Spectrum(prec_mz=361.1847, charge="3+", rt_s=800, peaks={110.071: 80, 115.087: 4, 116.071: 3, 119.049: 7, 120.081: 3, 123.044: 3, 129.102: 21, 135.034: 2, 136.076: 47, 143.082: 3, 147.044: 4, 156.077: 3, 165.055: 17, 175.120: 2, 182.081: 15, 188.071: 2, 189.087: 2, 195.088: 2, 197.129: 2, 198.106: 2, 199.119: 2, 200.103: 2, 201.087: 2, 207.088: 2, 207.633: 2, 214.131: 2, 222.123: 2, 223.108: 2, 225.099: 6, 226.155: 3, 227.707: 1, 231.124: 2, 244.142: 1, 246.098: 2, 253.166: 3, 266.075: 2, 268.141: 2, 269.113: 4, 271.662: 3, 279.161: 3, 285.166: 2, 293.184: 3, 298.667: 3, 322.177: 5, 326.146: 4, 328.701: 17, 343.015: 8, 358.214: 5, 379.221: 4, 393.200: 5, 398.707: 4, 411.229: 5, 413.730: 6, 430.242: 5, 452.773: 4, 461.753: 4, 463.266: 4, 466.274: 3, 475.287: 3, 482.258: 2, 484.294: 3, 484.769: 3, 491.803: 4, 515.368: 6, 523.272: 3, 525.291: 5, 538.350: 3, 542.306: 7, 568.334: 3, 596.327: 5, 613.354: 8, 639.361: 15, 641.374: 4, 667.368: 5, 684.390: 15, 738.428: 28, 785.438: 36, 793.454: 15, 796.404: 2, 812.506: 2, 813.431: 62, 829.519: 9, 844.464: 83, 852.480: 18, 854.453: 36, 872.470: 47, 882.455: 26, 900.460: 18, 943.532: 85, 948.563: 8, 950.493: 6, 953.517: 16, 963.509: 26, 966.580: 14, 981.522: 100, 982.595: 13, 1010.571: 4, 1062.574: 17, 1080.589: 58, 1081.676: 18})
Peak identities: y1 +Y (182.08), y2 +S (269.11), b3++ +RTR (207.63), b4++ +Q (271.66), b5 +A (613.35), b6 +A (684.39), b7 +E (813.43), b8 +S (900.46), b3-NH3++ (199.12), b4-NH3 (525.29), b5-NH3 (596.33), b5-NH3++ (298.67), b6-NH3 (667.37), b7-NH3 (796.40), b7-NH3++ (398.71), b8-H2O (882.46), a7 (785.44), a8 (872.47), immonium Y (136.08)
Call: RTRQAAESY
Confidence in the match: 99%
Not ruled out: n/a
Mods: none
Molecular formula: C44H72N16O16
Calculated mass: 1080.5312 Da
Error: +1.0 ppm
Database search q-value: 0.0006
Taxon: Homo sapiens
Measured neutral mass: 1080.532 Da
Residues the ladder does not order: R1-R3

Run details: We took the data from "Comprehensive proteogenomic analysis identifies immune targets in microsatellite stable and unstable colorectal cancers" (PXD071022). Taxon: Homo sapiens. Recorded for this sample: material: primary tumor tissue (colon); clinical group: colorectal adenocarcinoma; extract: HLA class I peptides (W6/32 immunoprecipitation). The spectra come from peptides that were not subjected to protease digestion. Source instrument: Orbitrap Ascend.